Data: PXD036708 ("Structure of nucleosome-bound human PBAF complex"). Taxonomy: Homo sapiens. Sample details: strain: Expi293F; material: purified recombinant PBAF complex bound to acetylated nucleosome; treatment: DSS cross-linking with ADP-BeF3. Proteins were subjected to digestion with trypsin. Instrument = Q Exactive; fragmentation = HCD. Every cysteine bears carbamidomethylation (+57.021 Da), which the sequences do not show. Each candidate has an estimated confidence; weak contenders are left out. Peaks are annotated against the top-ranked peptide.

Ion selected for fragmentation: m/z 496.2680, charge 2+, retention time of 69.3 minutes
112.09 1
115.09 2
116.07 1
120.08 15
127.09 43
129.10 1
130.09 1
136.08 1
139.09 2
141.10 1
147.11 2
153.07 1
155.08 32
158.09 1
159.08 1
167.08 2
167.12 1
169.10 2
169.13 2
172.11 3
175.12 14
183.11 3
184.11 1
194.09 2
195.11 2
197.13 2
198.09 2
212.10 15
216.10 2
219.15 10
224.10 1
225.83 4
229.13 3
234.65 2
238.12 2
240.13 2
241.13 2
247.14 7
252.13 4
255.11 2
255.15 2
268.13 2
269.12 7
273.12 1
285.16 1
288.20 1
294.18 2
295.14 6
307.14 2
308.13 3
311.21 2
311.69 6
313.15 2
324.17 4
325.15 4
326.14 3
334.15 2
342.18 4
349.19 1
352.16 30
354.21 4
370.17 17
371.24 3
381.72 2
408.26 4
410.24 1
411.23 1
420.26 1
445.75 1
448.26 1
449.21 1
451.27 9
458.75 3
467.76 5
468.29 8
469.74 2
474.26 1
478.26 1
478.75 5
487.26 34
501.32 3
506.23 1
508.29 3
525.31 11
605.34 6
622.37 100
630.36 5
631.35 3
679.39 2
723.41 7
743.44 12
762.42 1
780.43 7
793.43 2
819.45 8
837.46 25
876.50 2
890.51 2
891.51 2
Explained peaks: 175.12 (y1), 371.24 (y3), 468.29 (y4), 525.31 (y5), 622.37 (y6), 311.69 (y6^2), 723.41 (y7), 780.43 (y8), 837.46 (y9), 467.76 (y10^2), 155.08 (b2), 212.10 (b3), 269.12 (b4), 370.17 (b5), 158.09 (y1-17), 354.21 (y3-17), 451.27 (y4-17), 508.29 (y5-17), 605.34 (y6-17), 762.42 (y8-18), 381.72 (y8-18^2), 819.45 (y9-18), 458.75 (y10-18^2), 194.09 (b3-18), 352.16 (b5-18), 506.23 (b7-18), 127.09 (a2), 184.11 (a3), 241.13 (a4), 342.18 (a5), 487.26 (p-18^2), 159.08 (int(GT)), 167.12 (int(PP-28)), 169.13 (int(PV-28)), 195.11 (int(PP)), 197.13 (int(PV)), 198.09 (int(GGT-18)), 216.10 (int(GGT)), 252.13 (int(PGP)), 294.18 (int(PPV)), 313.15 (int(PGGT)), 349.19 (int(PGPP)), 448.26 (int(PGPPV)), 112.09 (imm(R-17))
Putative IDs:
1) GPGGTPGPPVR	0.99
Modified residues: none | Chemical formula: C43H70N14O13 | Matched intensity: 74% | Bonds covered: 9 of 10 | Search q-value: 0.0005 | Protein: SWI/SNF-related matrix-associated actin-dependent regulator of chromatin subfamily D member 1 (SMARCD1, Q96GM5) | Residues: 29-39 | Precursor neutral mass: 990.521 Da | Specificity: one end was not made by the enzyme | Stretches of unproven order: P9-V10